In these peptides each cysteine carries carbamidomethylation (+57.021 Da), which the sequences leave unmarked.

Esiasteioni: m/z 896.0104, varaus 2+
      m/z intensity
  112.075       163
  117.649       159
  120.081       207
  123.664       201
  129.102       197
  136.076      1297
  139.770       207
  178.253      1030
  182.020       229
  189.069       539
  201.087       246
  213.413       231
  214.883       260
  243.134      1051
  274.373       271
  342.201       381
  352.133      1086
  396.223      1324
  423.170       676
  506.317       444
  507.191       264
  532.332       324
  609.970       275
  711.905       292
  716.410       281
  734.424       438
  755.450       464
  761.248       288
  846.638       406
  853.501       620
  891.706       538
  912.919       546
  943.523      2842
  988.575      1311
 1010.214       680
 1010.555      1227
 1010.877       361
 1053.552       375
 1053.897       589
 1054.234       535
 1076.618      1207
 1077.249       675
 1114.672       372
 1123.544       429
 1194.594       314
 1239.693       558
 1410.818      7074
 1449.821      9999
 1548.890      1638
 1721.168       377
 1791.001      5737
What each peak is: immonium Y (136.076), b2 (243.134), b3 (342.201), y4 (506.317), y12-H2O(2+) (716.410), y9 (1076.618), y10 (1239.693), y12 (1449.821), y13 (1548.890)
Candidate: IEVPLYSLLEQTHLK(+8.01) 0.55 or none of these 0.45
Observed mass: 1790.006 Da

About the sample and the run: Origin (species): Homo sapiens. Sample details: strain: Jurkat T cells with heavy-labelled Raji B cells; material: PD-1-OST affinity-purified complexes from cell lysate; extract: Strep-Tactin affinity purification. Digestion: trypsin. Analysis was carried out on Orbitrap Fusion Lumos. The peak lists were processed by MaxQuant, which moves fragments of known charge to their 1+ m/z.